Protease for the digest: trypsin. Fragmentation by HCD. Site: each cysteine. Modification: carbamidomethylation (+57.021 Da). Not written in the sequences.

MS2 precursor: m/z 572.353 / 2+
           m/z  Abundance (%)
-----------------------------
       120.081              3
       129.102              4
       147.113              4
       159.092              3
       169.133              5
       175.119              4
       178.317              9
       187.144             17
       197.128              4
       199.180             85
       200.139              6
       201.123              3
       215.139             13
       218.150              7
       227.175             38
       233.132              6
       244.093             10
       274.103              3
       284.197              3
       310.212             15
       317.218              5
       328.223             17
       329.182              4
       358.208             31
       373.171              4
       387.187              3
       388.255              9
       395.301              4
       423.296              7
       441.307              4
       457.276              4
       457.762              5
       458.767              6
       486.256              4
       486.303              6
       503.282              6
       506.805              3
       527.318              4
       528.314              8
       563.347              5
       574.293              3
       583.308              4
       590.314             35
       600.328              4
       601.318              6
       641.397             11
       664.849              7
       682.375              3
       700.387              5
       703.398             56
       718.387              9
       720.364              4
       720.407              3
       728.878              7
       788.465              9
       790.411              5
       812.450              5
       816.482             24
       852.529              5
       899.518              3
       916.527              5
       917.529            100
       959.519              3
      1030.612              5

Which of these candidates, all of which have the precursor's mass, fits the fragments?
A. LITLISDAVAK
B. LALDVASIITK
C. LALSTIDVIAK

Result: A, LITLISDAVAK.

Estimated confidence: confident, 99%
Assigned peaks: y1 = 147.113, y2 = 218.150, y3 = 317.218, y4 = 388.255, y5 = 503.282, y6 = 590.314, y7 = 703.398, y8 = 816.482, y9 = 917.529, y10 = 1030.612, b2 = 227.175, b3 = 328.223, b4 = 441.307, y1-H2O = 129.102, y2-H2O = 200.139, y2-NH3 = 201.123, y5-NH3 = 486.256, y9-H2O = 899.518, y10-H2O 2+ = 506.805, b3-H2O = 310.212, b4-H2O = 423.296, a2 = 199.180, p-H2O 2+ = 563.347, internal-IT-CO = 187.144, internal-IT-H2O = 197.128, internal-IT = 215.139, internal-SDA = 274.103, internal-SDAV = 373.171, internal-ISDA = 387.187
Likely interfering peptide: AGDLFLAVPGGK [z=2] - b3 = 244.093, y4 = 358.208, y5 = 457.276, y6 = 528.314, y7 = 641.397, y8 = 788.465